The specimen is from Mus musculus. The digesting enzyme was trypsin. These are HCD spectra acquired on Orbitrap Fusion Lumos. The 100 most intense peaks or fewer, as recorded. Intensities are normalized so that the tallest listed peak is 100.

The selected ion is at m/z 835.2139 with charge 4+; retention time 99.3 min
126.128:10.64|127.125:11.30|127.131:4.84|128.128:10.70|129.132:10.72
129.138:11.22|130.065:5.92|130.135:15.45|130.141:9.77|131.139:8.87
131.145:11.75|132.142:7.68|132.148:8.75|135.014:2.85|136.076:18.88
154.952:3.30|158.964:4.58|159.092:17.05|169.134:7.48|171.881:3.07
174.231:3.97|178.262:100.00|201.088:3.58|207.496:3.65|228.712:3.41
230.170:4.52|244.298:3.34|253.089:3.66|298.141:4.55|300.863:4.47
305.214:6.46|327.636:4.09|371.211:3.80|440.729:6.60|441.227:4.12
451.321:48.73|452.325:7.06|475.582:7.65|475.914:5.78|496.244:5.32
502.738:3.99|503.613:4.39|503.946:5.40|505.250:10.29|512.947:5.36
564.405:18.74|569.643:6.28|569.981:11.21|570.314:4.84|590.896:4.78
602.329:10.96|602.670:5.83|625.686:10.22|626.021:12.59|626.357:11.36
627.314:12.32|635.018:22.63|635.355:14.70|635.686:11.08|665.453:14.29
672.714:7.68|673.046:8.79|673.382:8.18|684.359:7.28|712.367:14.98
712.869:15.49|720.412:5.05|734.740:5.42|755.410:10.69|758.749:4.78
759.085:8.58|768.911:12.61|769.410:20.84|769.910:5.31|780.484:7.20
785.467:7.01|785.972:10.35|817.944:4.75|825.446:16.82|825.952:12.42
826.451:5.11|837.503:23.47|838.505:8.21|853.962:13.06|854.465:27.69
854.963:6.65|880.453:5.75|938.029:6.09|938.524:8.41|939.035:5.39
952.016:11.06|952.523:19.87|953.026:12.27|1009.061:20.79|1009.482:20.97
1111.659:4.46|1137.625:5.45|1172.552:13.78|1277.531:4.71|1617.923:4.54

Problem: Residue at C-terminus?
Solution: K, lysine.

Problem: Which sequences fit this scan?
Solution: {"[+304.2071]-QRGPDEEHLGILGPVIWAEVGDTIK[+304.2071]": "very strong, 99%"}

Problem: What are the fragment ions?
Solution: y1+ = 451.321; y2+ = 564.405; y3+ = 665.453; y4+ = 780.484; y5+ = 837.503; y18++ = 1111.659; b8++ = 627.314; b10++ = 712.367; b11++ = 768.911; b11+++ = 512.947; b12++ = 825.446; b13++ = 853.962; b13+++ = 569.643; b15++ = 952.016; b15+++ = 635.018; b16+++ = 672.714; b17+++ = 734.740; int IWA = 371.211; imm W = 159.092; cleaved tag = 305.214; reporter ion = 126.128; reporter ion = 127.125; reporter ion = 127.131; reporter ion = 128.128; reporter ion = 129.132; reporter ion = 129.138; reporter ion = 130.135; reporter ion = 130.141; reporter ion = 131.139; reporter ion = 131.145; reporter ion = 132.142; reporter ion = 132.148; y1+ M+1 = 452.325; b13+++ M+1 = 569.981; b13+++ M+2 = 570.314; b15+++ M+1 = 635.355; b15+++ M+2 = 635.686; b16+++ M+1 = 673.046; b16+++ M+2 = 673.382; b10++ M+1 = 712.869; b11++ M+1 = 769.410; b11++ M+2 = 769.910; b12++ M+1 = 825.952; b12++ M+2 = 826.451; y5+ M+1 = 838.505; b15++ M+1 = 952.523; b15++ M+2 = 953.026

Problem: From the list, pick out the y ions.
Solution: y1, y2, y3, y4, y5 and y18.